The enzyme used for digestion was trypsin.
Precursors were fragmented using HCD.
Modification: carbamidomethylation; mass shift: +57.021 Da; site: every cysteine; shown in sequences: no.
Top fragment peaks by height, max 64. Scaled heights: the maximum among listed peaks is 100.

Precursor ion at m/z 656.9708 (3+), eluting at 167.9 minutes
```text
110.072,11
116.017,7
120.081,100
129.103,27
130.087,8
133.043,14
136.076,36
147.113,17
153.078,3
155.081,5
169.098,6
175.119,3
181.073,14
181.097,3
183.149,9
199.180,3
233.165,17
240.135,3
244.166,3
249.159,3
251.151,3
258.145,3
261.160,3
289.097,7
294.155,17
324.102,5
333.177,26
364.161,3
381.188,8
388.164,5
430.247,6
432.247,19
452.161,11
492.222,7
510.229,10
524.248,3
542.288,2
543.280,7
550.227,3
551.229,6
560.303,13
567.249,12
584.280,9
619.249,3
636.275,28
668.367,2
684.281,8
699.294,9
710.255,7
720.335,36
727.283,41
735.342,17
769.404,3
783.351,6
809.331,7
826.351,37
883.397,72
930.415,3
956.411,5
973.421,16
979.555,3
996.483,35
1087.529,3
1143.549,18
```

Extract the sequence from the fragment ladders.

A precursor at m/z 656.9708 with charge 3+ means a neutral mass of 1967.891 Da.

y series read C-terminus first; origin at water plus a proton (19.018):
y1 147.113: +128.095 = K
y? 333.177: +186.064 = a gap, perhaps W, or A + D, or E + G
y? 432.247: +99.070 = V
y? 560.303: +128.056 = Q
y? 720.335: +160.032 = C(+57.02)
y? 883.397: +163.062 = Y
y? 996.483: +113.086 = L/I
y? 1143.549: +147.066 = F
Delta (MH+ - last y): 825.35 = an unresolved gap

Here is the b series, read from the N-terminus and starting from a proton (1.007):
b1 181.073: +180.066 = H with the terminal +43.01
b2 294.155: +113.082 = L/I
b3 381.188: +87.033 = S
b4 510.229: +129.041 = E
b5 567.249: +57.020 = G
b6 727.283: +160.034 = C(+57.02)
b7 826.351: +99.068 = V
b8 973.421: +147.070 = F

The steps fix (carb)-HLSEGCVFLYCQV<gap 186.064>K, where a mass stands for residues that they leave open. Leu and Ile weigh the same, so both are written L.

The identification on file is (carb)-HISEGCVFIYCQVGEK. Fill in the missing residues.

186.064 Da is GE, whose residues add up to 186.064.
Its calculated mass is 1967.887 Da, and the precursor gives 1967.891.

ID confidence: 99%
Fragment annotation:
immonium H	110.072
immonium F	120.081
y1-H2O	129.103
y1-NH3	130.087
immonium C(cam)	133.043
immonium Y	136.076
y1	147.113
a1	153.078
b1	181.073
internal FI-CO	233.165
y2-H2O	258.145
internal FI	261.160
internal CQ	289.097
b2	294.155
internal YC	324.102
y3	333.177
b3	381.188
internal CQV	388.164
y4	432.247
internal YCQ	452.161
b4-H2O	492.222
b4	510.229
y5-H2O	542.288
y5-NH3	543.280
internal YCQV	551.229
y5	560.303
b5	567.249
y6	720.335
b6	727.283
b7	826.351
y7	883.397
b8	973.421
y8	996.483
y9	1143.549